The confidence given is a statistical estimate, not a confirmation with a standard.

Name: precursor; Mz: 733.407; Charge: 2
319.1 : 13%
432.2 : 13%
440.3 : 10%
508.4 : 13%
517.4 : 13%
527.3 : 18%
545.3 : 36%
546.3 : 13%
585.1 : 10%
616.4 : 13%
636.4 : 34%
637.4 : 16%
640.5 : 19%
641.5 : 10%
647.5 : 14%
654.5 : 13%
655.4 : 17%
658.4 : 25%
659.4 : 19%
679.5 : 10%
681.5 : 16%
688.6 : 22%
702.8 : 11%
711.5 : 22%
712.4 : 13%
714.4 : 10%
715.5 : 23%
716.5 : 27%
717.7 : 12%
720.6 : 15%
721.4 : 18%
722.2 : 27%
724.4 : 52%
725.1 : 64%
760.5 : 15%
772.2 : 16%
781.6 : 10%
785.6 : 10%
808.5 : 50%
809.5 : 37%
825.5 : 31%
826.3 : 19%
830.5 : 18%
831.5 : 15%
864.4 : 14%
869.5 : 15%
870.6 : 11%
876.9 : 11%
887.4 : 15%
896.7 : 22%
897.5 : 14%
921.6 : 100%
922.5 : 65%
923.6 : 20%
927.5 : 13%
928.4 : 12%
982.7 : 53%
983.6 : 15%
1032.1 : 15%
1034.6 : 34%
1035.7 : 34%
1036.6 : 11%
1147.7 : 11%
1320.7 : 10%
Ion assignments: 508.4 -> y4; 636.4 -> y6 +GA; 808.5 -> y8 +AT; 921.6 -> y9 +I; 1034.6 -> y10 +I; 1147.7 -> y11 +L; 319.1 -> b3 +C(cam)GT; 432.2 -> b4 +L; 545.3 -> b5 +I; 658.4 -> b6 +I; 830.5 -> b8 +AT; 887.4 -> b9 +G; 527.3 -> b5-H2O; 640.5 -> b6-H2O; 711.5 -> b7-H2O; 869.5 -> b9-H2O; 517.4 -> a5; 724.4 -> prec-H2O++; 546.3 -> b5 13C; 637.4 -> y6 13C; 641.5 -> b6-H2O 13C; 712.4 -> b7-H2O 13C; 870.6 -> b9-H2O 13C; 922.5 -> y9 13C
Peptide candidates:
  C(cam)GTLIIATGATFIK (99%)
Chemical formula: C66H112N16O19S; Share of listed intensity explained: 46%; Source protein: monodehydroascorbate reductase (NADH) (KP509_33G027500, A0A8T2QPE0); Protein's organism: Ceratopteris richardii

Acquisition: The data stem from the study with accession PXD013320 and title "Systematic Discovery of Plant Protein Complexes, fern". The sample under study is from Ceratopteris richardii. Conditions of this sample: run type: fraction series; material: frond extract; extract: native extract, size exclusion chromatography. The protease here was trypsin. Spectra were acquired on Orbitrap Fusion. The fragment scans are low resolution (about ±0.5 m/z).